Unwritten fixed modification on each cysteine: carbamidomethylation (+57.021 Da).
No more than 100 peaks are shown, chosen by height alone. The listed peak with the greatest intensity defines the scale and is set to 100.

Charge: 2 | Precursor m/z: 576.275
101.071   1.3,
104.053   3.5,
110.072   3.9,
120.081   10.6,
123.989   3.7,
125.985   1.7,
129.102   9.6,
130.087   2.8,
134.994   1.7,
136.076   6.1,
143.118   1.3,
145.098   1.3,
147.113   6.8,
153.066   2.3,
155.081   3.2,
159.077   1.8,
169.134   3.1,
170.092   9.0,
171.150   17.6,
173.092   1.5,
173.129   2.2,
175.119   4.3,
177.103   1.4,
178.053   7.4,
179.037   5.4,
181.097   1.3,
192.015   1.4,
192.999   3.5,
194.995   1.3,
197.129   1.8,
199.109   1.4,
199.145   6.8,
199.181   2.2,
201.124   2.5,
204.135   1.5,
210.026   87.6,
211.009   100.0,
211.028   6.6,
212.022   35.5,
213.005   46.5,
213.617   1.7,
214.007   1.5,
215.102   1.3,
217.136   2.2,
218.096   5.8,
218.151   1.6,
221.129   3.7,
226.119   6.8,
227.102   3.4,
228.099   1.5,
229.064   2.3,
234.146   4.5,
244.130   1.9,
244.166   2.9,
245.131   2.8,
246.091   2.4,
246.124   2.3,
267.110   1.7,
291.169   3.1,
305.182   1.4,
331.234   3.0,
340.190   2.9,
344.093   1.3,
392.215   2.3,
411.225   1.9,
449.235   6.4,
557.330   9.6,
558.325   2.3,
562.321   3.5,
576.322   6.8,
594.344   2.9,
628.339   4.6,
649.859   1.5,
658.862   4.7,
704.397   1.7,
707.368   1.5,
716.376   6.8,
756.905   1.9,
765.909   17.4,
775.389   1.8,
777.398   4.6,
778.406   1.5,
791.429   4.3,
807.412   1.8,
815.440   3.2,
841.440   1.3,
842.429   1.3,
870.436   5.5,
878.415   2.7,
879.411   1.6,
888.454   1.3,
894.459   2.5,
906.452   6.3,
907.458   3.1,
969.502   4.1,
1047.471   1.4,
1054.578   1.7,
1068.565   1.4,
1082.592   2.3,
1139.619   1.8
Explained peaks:
mz,ion
104.053,M immonium
120.081,F immonium
129.102,y1-18
130.087,y1-17
147.113,y1
201.124,y2-17
218.096,a2
218.151,y2
229.064,b2-17
246.091,b2
331.234,y3
344.093,b3-17
557.330,y5
704.397,y6
791.429,y7
888.454,y8-18
906.452,y8
907.458,y8 13C
Rank 1: NMDSFPELAK
Chance of being right: 90%
Alternatives: none found
PTMs: none | Explained intensity: 13% | Cleavages seen: 7 of 9 | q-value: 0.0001
Looks chimeric with: VVVDELRQEVIGTGSK, 3+, precursor 576.99. Ions: b2 199.145, y2 234.146, y3 291.169, y4 392.215, y5 449.235, y6 562.321, b9 1068.565

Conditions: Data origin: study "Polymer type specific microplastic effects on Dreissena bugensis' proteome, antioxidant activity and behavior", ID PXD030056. The sample material stems from Dreissena rostriformis bugensis. Sample conditions: material: digestive gland. Peptides were generated by digestion with trypsin. The mass spectrometer was Q Exactive HF-X.